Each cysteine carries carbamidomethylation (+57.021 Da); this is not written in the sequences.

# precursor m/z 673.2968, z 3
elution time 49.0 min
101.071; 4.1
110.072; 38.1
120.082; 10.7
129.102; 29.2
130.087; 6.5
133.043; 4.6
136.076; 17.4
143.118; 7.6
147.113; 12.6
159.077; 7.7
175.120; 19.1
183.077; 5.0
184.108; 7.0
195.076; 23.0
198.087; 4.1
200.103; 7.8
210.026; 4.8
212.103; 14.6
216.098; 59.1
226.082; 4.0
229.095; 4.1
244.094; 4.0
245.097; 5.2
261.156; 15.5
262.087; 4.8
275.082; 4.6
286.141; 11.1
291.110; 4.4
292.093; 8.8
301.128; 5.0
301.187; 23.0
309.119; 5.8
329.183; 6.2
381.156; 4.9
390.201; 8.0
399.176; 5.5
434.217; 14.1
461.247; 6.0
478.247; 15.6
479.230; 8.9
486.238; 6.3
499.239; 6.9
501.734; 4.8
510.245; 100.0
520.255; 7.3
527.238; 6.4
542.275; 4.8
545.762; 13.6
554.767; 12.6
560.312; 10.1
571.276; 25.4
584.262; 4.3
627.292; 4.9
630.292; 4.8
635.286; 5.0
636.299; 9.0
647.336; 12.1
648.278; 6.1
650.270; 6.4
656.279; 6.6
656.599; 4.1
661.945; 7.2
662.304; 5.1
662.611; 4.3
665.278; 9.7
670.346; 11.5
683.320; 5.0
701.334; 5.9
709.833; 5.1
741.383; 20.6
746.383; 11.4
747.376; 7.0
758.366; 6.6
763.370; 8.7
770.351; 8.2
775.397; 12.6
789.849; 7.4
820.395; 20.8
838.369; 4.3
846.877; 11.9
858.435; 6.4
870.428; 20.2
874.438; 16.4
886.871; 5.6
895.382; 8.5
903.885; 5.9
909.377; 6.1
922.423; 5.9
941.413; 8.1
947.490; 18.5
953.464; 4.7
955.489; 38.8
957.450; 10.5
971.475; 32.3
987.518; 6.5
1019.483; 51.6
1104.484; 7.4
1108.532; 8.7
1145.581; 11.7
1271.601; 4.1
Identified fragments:
| m/z | ion |
|---|---|
| 110.072 | Imm-H |
| 971.475 | y8 |
| 571.276 | y4 |
| 195.076 | b2-NH3 |
| 741.383 | y6 |
| 870.428 | y7 |
| 175.120 | y1 |
| 136.076 | Imm-Y |
| 212.103 | b2 |
| 434.217 | y3 |
| 545.762 | y9-H2O^2+ |
| 554.767 | y9^2+ |
| 846.877 | y13^2+ |
| 670.346 | y5 |
| 286.141 | y4^2+ |
| 120.082 | Imm-F |
| 636.299 | y10^2+ |
| 1108.532 | y9 |
| 895.382 | y14-NH3^2+ |
| 789.849 | y12^2+ |
| 184.108 | a2 |
| 486.238 | y8^2+ |
| 903.885 | y14^2+ |
| 701.334 | y11-NH3^2+ |
| 309.119 | b3-NH3 |
| 709.833 | y11^2+ |
| 635.286 | y15^3+ |
| 627.292 | y10-H2O^2+ |
| 953.464 | y8-H2O |
| 133.043 | Imm-C(cam) |
| 838.369 | y13-NH3^2+ |
| 1271.601 | y10 |
Suggested sequence: NPNNCFYHTT(+27.99)AVHCVR - 0.90
PTMs: formylation on T10 | Elemental formula: C85H124N28O26S2 | Share of listed intensity explained: 34% | Bond coverage: 14 of 15 | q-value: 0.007 | Observed mass: 2016.869 Da | Residues the ladder does not order: C14-V15

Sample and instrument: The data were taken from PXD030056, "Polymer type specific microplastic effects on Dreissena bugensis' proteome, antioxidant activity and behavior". The specimen is from Dreissena rostriformis bugensis. Experimental condition: material: digestive gland. The protein sample was treated with trypsin for digestion. Mass spectrometer: Q Exactive HF-X.